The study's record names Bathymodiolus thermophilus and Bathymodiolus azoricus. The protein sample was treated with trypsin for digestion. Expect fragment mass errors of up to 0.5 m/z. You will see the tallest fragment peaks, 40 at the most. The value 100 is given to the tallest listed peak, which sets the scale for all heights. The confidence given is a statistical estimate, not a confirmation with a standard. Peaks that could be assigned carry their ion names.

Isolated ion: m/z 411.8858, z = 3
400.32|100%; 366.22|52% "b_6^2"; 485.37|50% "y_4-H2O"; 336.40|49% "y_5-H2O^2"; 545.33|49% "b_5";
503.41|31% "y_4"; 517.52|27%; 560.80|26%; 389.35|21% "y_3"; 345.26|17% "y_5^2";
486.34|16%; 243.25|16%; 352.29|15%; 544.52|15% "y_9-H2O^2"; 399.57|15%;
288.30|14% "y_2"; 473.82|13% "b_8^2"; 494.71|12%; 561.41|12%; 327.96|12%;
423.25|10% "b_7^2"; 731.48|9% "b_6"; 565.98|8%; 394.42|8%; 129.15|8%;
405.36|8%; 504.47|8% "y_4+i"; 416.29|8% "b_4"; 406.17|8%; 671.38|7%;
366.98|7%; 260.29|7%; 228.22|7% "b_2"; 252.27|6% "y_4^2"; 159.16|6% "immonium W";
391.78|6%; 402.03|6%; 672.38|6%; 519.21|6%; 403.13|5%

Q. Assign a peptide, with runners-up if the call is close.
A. KVGMEWNTIR
Certainty: confident, 99%

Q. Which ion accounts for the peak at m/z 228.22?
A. m/z 228.22 is identified as b_2, representing the first 2 residues (KV), charge 1+.

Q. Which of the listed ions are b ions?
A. b2, b4, b5, b6, b7 and b8.